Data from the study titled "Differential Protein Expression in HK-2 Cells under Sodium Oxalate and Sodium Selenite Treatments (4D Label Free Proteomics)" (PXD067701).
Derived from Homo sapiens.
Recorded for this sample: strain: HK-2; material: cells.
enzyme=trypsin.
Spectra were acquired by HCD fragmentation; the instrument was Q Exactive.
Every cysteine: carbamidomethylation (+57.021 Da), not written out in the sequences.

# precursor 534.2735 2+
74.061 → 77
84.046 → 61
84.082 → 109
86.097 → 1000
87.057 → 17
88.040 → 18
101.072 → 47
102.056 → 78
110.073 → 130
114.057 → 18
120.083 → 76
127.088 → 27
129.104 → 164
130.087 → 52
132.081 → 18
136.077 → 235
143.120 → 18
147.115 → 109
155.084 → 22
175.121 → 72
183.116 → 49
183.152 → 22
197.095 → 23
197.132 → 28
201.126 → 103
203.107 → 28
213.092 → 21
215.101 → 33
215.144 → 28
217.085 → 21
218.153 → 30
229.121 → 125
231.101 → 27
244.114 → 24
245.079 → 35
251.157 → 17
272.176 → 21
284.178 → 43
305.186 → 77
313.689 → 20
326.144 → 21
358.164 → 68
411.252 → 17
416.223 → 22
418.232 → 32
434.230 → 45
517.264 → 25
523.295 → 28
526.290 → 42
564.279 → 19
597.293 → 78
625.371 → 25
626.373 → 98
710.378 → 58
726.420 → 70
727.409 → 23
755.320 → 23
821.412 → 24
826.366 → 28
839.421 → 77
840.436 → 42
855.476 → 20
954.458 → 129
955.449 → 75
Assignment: IDELYESAK
Confidence in the match: confident, 99%
PTMs: none
Formula: C47H74N10O18
Monoisotopic mass: 1066.5183 Da
Error: +13.3 ppm
Cleavages seen: 8 of 8
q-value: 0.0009
Source protein: Glutaminase kidney isoform, mitochondrial (GLS, O94925)
Location: 231-239
Species: Homo sapiens
Measured neutral mass: 1066.532 Da
Specificity: one end was not made by the enzyme
Assigned peaks: 147.12 -> y1 +K, 218.15 -> y2 +A, 305.19 -> y3 +S, 434.23 -> y4 +E, 597.29 -> y5 +Y, 710.38 -> y6 +L, 839.42 -> y7 +E, 954.46 -> y8 +D, 229.12 -> b2 +ID, 358.16 -> b3 +E, 129.10 -> y1-H2O, 130.09 -> y1-NH3, 416.22 -> y4-H2O, 821.41 -> y7-H2O, 201.13 -> a2, 217.09 -> ES internal, 245.08 -> DE internal, 84.05 -> Imm-E-H2O, 84.08 -> Imm-K-NH3, 86.10 -> Imm-L/I, 88.04 -> Imm-D, 102.06 -> Imm-E, 136.08 -> Imm-Y